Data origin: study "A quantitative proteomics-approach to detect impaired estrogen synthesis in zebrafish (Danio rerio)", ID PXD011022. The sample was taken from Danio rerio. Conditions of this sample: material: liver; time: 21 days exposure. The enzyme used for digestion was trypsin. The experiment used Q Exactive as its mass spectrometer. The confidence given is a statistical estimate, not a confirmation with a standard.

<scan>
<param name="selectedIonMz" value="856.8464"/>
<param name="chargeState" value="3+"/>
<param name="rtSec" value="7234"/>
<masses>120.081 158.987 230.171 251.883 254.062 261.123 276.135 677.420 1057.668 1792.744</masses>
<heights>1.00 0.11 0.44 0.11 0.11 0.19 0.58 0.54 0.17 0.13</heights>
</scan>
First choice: [Acetyl]-AFQIPGLSALNK[TMT6plex]PGLIPGFK[TMT6plex]
Confidence: 0.60
Competing matches: something else (0.40)
Assignments:
120.081 immonium F
230.171 whole tag
261.123 b2
276.135 internal-FQ
677.420 y4
1057.668 y8